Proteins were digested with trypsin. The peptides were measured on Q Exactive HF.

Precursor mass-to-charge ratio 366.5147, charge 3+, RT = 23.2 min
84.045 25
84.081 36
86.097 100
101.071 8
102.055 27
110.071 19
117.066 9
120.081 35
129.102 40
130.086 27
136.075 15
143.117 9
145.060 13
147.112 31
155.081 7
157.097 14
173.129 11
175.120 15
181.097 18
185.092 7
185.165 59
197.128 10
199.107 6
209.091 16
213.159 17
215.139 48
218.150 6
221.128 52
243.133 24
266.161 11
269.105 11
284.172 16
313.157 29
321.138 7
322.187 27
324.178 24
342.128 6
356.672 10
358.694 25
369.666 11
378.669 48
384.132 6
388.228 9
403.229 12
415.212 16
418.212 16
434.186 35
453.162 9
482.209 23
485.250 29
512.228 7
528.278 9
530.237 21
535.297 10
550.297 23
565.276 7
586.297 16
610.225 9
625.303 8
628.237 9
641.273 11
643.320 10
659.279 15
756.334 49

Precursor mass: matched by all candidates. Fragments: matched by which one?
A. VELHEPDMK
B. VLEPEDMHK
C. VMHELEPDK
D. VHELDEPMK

VLEPEDMHK, listed as B.

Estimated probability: 99%
Assignments: {"84.045": "imm. E-H2O", "84.081": "imm. K-NH3", "86.097": "imm. L/I", "102.055": "imm. E", "110.071": "imm. H", "129.102": "y_1-H2O", "130.086": "y_1-NH3", "147.112": "y_1", "185.165": "a_2", "213.159": "b_2", "266.161": "y_2-H2O", "284.172": "y_2", "321.138": "y_5-H2O++", "342.128": "internal PED", "369.666": "y_6-H2O++", "378.669": "y_6++", "384.132": "internal DMH", "415.212": "y_3", "434.186": "y_7-H2O++", "512.228": "y_4-H2O", "530.237": "y_4", "610.225": "internal PEDMH", "641.273": "y_5-H2O", "659.279": "y_5", "756.334": "y_6"}